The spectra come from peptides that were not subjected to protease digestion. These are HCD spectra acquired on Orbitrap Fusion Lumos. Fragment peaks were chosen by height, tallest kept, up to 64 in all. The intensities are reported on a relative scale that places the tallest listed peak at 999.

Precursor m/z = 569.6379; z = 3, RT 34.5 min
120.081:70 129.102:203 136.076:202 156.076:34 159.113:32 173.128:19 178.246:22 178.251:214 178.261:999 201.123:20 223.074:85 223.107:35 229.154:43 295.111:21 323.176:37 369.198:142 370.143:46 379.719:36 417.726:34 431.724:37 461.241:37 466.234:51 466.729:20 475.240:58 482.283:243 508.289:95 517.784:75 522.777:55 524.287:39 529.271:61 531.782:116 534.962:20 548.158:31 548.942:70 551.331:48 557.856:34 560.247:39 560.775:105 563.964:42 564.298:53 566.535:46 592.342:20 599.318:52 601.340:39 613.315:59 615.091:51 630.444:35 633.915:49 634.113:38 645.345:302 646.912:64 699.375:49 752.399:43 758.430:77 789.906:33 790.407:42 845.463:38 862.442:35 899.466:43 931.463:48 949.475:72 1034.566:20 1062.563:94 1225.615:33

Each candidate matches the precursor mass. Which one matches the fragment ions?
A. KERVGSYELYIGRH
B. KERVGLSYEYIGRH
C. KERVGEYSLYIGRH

The answer is C.

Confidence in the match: 0.99
Fragment ions: immonium Y (136.076), y1 (156.076), SL-CO internal (173.128), SL internal (201.123), y5^2 (323.176), y3 (369.198), y6^2 (379.719), b7^2 (431.724), b8-H2O^2 (466.234), b8-NH3^2 (466.729), b8^2 (475.240), y4 (482.283), b9-H2O^2 (522.777), b9^2 (531.782), y9-NH3^2 (560.775), parent-NH3^3 (563.964), parent-NH3^3 13C (564.298), b10^2 (613.315), y5 (645.345), b6 (699.375), y6 (758.430), y13^2 (789.906), y13^2 13C (790.407), y7 (845.463), b7 (862.442), b8-H2O (931.463), b8 (949.475), a9 (1034.566), b9 (1062.563), b10 (1225.615)